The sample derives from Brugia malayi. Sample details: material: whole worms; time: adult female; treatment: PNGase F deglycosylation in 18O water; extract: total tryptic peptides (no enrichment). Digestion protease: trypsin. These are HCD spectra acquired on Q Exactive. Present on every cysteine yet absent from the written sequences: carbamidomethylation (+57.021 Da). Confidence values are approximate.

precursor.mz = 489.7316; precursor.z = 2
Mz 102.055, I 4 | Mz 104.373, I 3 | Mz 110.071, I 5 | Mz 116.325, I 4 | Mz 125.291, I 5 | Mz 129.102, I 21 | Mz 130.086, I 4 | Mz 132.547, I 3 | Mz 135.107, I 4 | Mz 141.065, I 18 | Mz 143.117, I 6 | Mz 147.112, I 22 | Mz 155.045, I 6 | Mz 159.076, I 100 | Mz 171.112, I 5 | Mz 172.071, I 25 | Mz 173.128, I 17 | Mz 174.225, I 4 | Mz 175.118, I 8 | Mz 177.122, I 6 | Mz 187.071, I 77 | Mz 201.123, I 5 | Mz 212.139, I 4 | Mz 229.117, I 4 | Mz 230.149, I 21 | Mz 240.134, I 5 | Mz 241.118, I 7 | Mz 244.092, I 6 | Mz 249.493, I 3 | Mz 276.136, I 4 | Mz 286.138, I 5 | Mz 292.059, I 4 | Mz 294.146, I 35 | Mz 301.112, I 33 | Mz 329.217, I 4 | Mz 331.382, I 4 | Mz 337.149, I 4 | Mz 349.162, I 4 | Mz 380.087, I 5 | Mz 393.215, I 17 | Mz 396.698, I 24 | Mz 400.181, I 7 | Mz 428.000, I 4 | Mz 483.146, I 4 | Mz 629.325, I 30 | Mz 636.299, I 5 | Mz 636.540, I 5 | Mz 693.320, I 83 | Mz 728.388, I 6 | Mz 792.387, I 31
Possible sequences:
  DAVGNEVM(+15.99)K: 0.99
Modifications: oxidation on M8
Error: -0.2 ppm
Share of listed intensity explained: 81%
Bonds covered: 6 of 8
Source protein: BMA-CCG-1, isoform a (bma-ccg-1, A0A0K0JR01)
Position in protein: 124-132
Protein's organism: Brugia malayi
Observed mass: 977.449 Da
Order not fixed by the main ion series: D1-A2, N5-E6
What each peak is:
* 147.112 = y1
* 294.146 = y2
* 393.215 = y3
* 636.299 = y5
* 693.320 = y6
* 792.387 = y7
* 396.698 = y7(2+)
* 187.071 = b2
* 286.138 = b3
* 129.102 = y1-H2O
* 130.086 = y1-NH3
* 230.149 = y2-CH4SO
* 276.136 = y2-H2O
* 329.217 = y3-CH4SO
* 629.325 = y6-CH4SO
* 728.388 = y7-CH4SO
* 159.076 = a2
* 143.117 = AV-CO internal
* 171.112 = AV internal
* 172.071 = GN internal
* 201.123 = EV-CO internal
* 229.117 = EV internal
* 244.092 = NE internal
* 301.112 = GNE internal
* 400.181 = VGNE internal
* 102.055 = immonium E